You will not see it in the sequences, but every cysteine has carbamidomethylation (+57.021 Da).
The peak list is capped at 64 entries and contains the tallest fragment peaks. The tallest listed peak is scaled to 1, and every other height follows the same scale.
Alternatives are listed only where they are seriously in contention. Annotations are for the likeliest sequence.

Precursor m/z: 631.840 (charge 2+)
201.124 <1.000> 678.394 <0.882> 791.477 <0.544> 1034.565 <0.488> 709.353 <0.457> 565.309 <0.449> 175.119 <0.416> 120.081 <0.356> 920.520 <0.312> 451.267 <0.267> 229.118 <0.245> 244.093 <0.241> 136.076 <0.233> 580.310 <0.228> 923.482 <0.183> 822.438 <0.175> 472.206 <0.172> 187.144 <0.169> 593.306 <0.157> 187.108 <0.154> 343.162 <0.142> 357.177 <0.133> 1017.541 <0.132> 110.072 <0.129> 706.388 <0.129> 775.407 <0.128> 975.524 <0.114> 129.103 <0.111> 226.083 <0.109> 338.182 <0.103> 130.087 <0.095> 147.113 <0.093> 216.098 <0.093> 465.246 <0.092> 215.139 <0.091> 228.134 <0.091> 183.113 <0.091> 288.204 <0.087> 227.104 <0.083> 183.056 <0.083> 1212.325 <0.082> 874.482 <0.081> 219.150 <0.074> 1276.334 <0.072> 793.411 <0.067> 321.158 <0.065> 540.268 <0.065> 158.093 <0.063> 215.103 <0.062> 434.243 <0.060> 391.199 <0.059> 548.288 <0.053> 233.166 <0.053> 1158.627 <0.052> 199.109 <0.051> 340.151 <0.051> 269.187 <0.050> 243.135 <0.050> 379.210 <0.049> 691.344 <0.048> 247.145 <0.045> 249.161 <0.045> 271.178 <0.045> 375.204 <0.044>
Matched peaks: {"175.119": "y1 +R", "288.204": "y2 +L", "451.267": "y3 +Y", "565.309": "y4 +N", "678.394": "y5 +L", "791.477": "y6 +L", "920.520": "y7 +E", "1034.565": "y8 +N", "229.118": "b2 +DL", "343.162": "b3 +N", "472.206": "b4 +E", "158.093": "y1-NH3", "271.178": "y2-NH3", "434.243": "y3-NH3", "548.288": "y4-NH3", "1017.541": "y8-NH3", "201.124": "a2", "215.139": "internal EL-CO", "216.098": "internal NE-CO", "226.083": "internal NE-H2O", "228.134": "internal LN", "243.135": "internal EL", "244.093": "internal NE", "357.177": "internal LNE", "391.199": "internal LNY", "136.076": "imm(Y)"}
Top hit: DLNELLNYLR - confident
Modifications: none
Calculated monoisotopic mass: 1261.6667 Da
Explained intensity: 61%
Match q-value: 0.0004
Stretches of unproven order: D1-L2

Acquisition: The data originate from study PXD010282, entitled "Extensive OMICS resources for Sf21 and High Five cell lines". Species listed for the study: Spodoptera frugiperda and Trichoplusia ni. Sample conditions: strain: Sf21; material: cells; extract: tryptic peptides, high pH reversed-phase prefractionated; method: MaxQuant Andromeda peak list, HCD FTMS. Protease for the digest: trypsin. Multiply charged fragments may be listed at their singly charged m/z, since the data were charge-deconvoluted.